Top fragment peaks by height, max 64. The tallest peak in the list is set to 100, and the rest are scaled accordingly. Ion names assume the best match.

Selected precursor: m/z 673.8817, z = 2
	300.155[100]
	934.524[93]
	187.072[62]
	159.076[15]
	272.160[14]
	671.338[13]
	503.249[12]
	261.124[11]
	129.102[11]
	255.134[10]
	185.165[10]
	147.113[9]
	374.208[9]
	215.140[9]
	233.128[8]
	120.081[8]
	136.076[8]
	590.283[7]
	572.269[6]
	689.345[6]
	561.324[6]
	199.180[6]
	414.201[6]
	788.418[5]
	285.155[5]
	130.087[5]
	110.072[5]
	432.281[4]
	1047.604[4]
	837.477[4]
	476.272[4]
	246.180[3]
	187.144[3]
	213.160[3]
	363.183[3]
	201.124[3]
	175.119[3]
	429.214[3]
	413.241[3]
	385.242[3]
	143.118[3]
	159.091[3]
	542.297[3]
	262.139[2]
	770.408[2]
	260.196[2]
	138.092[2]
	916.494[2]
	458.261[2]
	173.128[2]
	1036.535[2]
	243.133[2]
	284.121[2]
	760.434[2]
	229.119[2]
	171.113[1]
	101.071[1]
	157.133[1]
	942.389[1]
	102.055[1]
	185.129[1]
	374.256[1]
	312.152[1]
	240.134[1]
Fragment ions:
- y1 +K, 147.11
- y2 +V, 246.18
- y4 +SV, 432.28
- y5 +E, 561.32
- y7 +YI, 837.48
- y8 +P, 934.52
- y9 +I, 1047.60
- b2 +DA, 187.07
- b3 +L, 300.16
- b4 +I, 413.24
- y1-H2O, 129.10
- y1-NH3, 130.09
- a2, 159.08
- a3, 272.16
- a4, 385.24
- int AL-CO, 157.13
- int AL, 185.13
- int IE-CO, 215.14
- int PY-CO, 233.13
- int IE, 243.13
- int PY, 261.12
- int IPY, 374.21
- int PYIE, 503.25
- int PYIES, 590.28
- int PYIESV, 689.35
- immonium E, 102.06
- immonium Y, 136.08
Candidate: DALIPYIESVVK
ID confidence: 0.99
PTMs: none; Molecular formula: C63H103N13O19; Error: -0.3 ppm; Organism: Bacillus subtilis; Residues whose order the peaks leave open: D1-A2, Y6-I7, S9-V10

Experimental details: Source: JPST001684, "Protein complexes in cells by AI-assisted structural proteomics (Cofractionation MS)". The sample analysed here came from Bacillus subtilis subsp. subtilis str. 168. The proteins had been digested by trypsin. Source instrument: Q Exactive.